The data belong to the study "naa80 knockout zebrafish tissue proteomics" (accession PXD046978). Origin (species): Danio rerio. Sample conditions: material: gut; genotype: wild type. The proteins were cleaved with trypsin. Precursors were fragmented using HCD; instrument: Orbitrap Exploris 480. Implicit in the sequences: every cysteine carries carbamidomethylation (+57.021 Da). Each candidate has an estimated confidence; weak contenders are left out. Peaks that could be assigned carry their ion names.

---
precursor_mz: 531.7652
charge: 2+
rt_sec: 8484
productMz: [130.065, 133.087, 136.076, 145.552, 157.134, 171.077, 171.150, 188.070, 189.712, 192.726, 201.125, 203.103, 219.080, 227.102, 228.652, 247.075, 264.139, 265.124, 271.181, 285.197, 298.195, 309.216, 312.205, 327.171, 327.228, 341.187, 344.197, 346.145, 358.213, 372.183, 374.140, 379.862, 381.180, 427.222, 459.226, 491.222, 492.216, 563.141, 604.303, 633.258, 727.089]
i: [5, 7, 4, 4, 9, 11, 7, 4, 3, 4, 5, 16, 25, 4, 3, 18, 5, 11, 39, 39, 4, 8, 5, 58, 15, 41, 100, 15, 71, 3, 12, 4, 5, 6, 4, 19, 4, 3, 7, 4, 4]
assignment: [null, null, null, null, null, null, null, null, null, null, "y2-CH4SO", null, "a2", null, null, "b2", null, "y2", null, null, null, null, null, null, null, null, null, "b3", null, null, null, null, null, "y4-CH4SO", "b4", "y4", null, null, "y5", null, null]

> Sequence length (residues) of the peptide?
Residue count: 9.

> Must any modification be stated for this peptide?
Yes, it carries oxidation on M8.

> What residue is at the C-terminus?
Valine (V).

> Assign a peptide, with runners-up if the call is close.
DMVILPEM(ox)V
Match probability: 99%
Competing matches: nothing close

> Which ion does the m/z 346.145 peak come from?
The ion b3 gives the peak at m/z 346.145; it corresponds to the first 3 residues (DMV), charge 1+.

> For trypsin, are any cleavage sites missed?
No missed sites.

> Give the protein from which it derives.
40S ribosomal protein S15 (rps15, Q6Q421), residues 82 to 90.